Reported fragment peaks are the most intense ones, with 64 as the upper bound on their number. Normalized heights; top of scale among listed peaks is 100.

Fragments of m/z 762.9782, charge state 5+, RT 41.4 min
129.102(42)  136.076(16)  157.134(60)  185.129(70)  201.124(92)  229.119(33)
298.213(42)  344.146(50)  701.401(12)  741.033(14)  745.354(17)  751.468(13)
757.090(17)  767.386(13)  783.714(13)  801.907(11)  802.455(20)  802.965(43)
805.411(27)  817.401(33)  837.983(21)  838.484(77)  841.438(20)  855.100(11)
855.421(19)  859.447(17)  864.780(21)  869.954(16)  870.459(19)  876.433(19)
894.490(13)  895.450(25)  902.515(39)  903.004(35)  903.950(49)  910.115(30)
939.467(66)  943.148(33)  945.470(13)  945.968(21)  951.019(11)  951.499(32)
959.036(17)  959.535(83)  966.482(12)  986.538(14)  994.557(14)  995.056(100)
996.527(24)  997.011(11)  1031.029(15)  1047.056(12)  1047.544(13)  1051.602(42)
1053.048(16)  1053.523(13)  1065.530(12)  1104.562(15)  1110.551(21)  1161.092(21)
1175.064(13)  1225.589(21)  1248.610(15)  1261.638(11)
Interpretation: KYPTVSEIGDSAITEDNLAGFLHEYMYRHGQLR (fairly high, 90%)
Elemental formula: C169H256N46O53S; Precursor error: +2.0 ppm; Explained intensity: 20%
Fragment annotation: 136.076: imm. Y; 745.354: y11++; 783.714: y19+++; 801.907: y12++; 805.411: b7; 817.401: y20+++; 855.100: y21+++; 895.450: y14-NH3++; 903.950: y14++; 939.467: y15++; 1053.048: y17++; 1110.551: y18++; 1175.064: y19++; 1225.589: y20++; 1248.610: b12

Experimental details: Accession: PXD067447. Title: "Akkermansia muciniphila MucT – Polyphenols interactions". The sample material stems from Akkermansia muciniphila ATCC BAA-835. Sample details: strain: MucT (ATCC BAA-835); material: cells; medium: basal medium; treatment: vehicle control; time: 21 h. The digesting enzyme was trypsin. Tandem mass spectra were obtained on Orbitrap Exploris 480 by means of HCD fragmentation.